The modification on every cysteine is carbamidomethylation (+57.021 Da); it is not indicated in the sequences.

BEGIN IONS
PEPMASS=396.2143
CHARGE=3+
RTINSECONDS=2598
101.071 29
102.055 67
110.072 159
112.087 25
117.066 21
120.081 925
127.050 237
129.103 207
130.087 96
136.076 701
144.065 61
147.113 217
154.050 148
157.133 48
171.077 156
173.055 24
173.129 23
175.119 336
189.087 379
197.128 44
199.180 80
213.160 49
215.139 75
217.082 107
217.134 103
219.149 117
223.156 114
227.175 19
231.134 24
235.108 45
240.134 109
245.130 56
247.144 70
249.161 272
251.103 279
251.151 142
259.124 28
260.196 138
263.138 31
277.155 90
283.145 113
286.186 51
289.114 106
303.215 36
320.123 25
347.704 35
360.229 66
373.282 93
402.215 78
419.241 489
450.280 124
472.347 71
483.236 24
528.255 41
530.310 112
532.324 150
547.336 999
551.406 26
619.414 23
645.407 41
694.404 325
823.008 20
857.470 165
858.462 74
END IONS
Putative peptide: SEIYFPFKR [tentative]; alternatively SELYFPFKR [tentative]
These differ only by I and L, which have the same mass.
Precursor neutral mass: 1185.621 Da
Annotation under the best match: 175.12 is y1 | 303.22 is y2 | 450.28 is y3 | 547.34 is y4 | 694.40 is y5 | 347.70 is y5++ | 857.47 is y6 | 217.08 is b2 | 286.19 is y2-NH3 | 217.13 is y3-NH3++ | 530.31 is y4-NH3 | 189.09 is a2 | 245.13 is internal-FP | 249.16 is internal-IY-CO | 277.16 is internal-IY | 102.06 is Imm-E | 112.09 is Imm-R-NH3 | 120.08 is Imm-F | 136.08 is Imm-Y
Likely interfering peptide: GDFVLLK [z=2] - 147.11 is y1 | 173.06 is b2 | 260.20 is y2 | 320.12 is b3 | 373.28 is y3 | 472.35 is y4 | 619.41 is y5

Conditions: The protease here was trypsin. The experiment used Q Exactive as its mass spectrometer.